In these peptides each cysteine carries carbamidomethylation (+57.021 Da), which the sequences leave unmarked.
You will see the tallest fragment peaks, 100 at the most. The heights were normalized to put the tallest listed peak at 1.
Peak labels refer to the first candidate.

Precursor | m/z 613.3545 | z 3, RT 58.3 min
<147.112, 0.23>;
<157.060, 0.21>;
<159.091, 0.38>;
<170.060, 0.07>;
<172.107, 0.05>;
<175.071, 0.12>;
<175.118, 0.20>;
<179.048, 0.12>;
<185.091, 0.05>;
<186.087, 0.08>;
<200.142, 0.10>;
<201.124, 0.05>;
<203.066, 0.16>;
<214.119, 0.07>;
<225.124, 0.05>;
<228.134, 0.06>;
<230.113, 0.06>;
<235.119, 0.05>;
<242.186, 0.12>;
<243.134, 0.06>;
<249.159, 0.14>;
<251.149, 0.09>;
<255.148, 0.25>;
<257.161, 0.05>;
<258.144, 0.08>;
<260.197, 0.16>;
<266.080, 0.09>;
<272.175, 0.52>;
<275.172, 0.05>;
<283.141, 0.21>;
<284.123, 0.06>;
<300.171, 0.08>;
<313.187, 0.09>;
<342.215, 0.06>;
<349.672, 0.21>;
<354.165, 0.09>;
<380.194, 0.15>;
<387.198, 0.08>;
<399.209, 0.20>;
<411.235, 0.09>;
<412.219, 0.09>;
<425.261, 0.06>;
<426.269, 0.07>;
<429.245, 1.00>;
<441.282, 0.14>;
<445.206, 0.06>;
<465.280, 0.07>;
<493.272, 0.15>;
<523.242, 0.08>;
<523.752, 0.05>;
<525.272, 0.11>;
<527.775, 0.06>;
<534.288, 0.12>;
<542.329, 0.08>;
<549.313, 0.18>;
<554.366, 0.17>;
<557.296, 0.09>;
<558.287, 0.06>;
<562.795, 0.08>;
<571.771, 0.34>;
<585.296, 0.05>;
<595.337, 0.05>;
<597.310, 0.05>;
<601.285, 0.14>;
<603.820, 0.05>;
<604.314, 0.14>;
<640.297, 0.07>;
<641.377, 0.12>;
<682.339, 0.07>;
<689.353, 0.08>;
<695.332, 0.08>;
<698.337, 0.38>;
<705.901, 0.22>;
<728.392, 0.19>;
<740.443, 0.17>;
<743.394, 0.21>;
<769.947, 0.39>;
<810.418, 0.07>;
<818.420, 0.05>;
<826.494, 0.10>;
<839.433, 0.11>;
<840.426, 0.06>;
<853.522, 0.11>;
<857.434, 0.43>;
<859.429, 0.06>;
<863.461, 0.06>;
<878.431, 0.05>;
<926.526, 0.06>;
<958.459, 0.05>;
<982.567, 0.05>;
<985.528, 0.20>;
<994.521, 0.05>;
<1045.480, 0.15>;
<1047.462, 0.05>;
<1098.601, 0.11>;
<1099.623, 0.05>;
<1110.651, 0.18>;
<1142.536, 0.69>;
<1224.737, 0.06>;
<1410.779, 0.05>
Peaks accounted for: {"y1": 147.112, "y2": 275.172, "y4": 429.245, "y5": 542.329, "y7": 728.392, "y8": 857.434, "y9": 985.528, "y9++": 493.272, "y10": 1098.601, "y14": 1410.779, "y14++": 705.901, "y15++": 769.947, "y16++": 826.494, "b2": 300.171, "b6": 641.377, "b7": 740.443, "b8": 853.522, "b10": 1110.651, "y2-H2O": 257.161, "y2-NH3": 258.144, "y4-NH3": 412.219, "y8-H2O": 839.433, "b3-NH3": 411.235, "a2": 272.175, "GGV internal": 214.119, "PGQ internal": 283.141, "GGVV internal": 313.187, "KGGV internal": 342.215, "immonium W": 159.091}
Sequences that fit:
  WLKGGVVLKEDALPGQK | 0.99
Monoisotopic mass: 1837.0462 Da
Explained intensity: 42%
Bond coverage: 12 of 16
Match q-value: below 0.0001
Taxon: Homo sapiens

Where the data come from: The sample derives from Homo sapiens. The digestion used trypsin. Recorded on Orbitrap Fusion Lumos.